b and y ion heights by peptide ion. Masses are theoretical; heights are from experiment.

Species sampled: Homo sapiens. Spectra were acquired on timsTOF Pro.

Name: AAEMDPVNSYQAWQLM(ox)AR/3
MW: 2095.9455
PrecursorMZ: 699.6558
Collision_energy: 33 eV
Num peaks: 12
393.191 76 y(3)
506.276 57 y(4)
518.192 70 b(5)
615.244 54 b(6)
634.334 100 y(5)
692.327 65 y(11)++
714.313 9 b(7)
790.388 76 y(13)++
820.413 61 y(6)
828.356 65 b(8)
891.451 60 y(7)
915.388 49 b(9)

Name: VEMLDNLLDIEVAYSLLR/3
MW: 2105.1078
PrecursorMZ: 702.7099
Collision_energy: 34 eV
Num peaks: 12
288.203 20 y(2)
360.159 53 b(3)
488.319 32 y(4)
532.311 40 y(9)++
588.270 59 b(5)
651.382 85 y(5)
702.313 38 b(6)
722.420 28 y(6)
815.397 28 b(7)
821.488 100 y(7)
950.531 56 y(8)
1063.615 42 y(9)

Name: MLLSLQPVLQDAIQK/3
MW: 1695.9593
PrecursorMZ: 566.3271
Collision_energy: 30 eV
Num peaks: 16
245.132 56 b(2)
275.171 17 y(2)
351.693 100 y(6)++
358.216 48 b(3)
388.255 51 y(3)
445.248 90 b(4)
459.293 74 y(4)
506.295 73 y(9)++
558.332 42 b(5)
574.320 36 y(5)
686.391 50 b(6)
702.378 86 y(6)
783.443 89 b(7)
815.462 88 y(7)
914.531 54 y(8)
1011.583 33 y(9)

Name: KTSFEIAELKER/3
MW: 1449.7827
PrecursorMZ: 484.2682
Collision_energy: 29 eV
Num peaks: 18
230.150 24 b(2)
304.162 30 y(2)
373.214 34 y(6)++
429.756 47 y(7)++
432.257 100 y(3)
464.250 31 b(4)
494.277 22 y(8)++
545.341 28 y(4)
567.811 37 y(9)++
593.293 27 b(5)
611.327 31 y(10)++
674.383 45 y(5)
706.377 50 b(6)
745.420 27 y(6)
777.414 14 b(7)
858.504 23 y(7)
987.547 14 y(8)
1134.615 16 y(9)

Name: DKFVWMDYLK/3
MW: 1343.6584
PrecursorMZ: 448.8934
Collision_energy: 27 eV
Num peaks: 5
391.198 20 b(3)
423.260 100 y(3)
490.266 68 b(4)
538.287 61 y(4)
669.328 95 y(5)

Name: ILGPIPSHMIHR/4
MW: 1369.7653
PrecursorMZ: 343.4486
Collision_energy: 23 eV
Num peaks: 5
284.197 36 b(3)
312.178 100 y(2)
425.262 76 y(3)
556.302 93 y(4)
780.393 47 y(6)

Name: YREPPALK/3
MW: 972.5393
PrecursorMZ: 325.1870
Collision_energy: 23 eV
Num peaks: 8
214.647 44 y(4)++
260.197 35 y(2)
273.637 77 b(4)++
320.172 94 b(2)
331.234 67 y(3)
428.287 100 y(4)
449.214 72 b(3)
546.267 75 b(4)

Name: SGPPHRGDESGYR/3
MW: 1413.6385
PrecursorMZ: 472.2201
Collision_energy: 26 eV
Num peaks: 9
338.182 26 y(2)
395.204 47 y(3)
482.236 42 y(4)
538.747 58 y(9)++
539.239 35 b(11)++
587.273 100 y(10)++
611.278 23 y(5)
635.800 93 y(11)++
664.311 39 y(12)++

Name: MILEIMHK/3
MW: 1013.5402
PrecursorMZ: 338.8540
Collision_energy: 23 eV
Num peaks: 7
415.212 74 y(3)
442.257 98 y(7)++
487.258 86 b(4)
528.296 88 y(4)
600.343 100 b(5)
657.339 85 y(5)
770.423 67 y(6)

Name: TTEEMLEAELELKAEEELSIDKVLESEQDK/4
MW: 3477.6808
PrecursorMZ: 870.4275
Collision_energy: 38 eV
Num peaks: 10
390.198 100 y(3)
461.188 38 b(4)
519.241 39 y(4)
538.285 76 y(9)++
592.228 29 b(5)
695.857 14 y(12)++
705.312 71 b(6)
735.316 17 y(6)
848.400 35 y(7)
947.468 48 y(8)

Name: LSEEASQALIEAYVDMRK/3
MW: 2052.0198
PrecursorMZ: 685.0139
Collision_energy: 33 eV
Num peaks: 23
406.210 54 y(6)++
434.254 84 y(3)
459.209 7 b(4)
506.250 38 y(8)++
549.281 79 y(4)
619.334 85 y(10)++
648.350 37 y(5)
654.853 69 y(11)++
718.882 24 y(12)++
745.336 32 b(7)
762.398 60 y(13)++
797.917 80 y(14)++
811.413 68 y(6)
862.438 18 y(15)++
882.450 29 y(7)
926.959 47 y(16)++
929.457 33 b(9)
970.475 100 y(17)++
1011.493 38 y(8)
1042.542 42 b(10)
1124.577 24 y(9)
1237.661 31 y(10)
1308.698 17 y(11)

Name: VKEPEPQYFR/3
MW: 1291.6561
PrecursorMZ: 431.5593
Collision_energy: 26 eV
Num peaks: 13
322.187 100 y(2)
355.685 100 y(5)++
357.213 30 b(3)
454.266 68 b(4)
485.251 99 y(3)
486.245 46 b(8)++
583.309 100 b(5)
597.301 76 y(9)++
613.309 94 y(4)
710.362 62 y(5)
839.405 73 y(6)
936.457 42 y(7)
1065.500 75 y(8)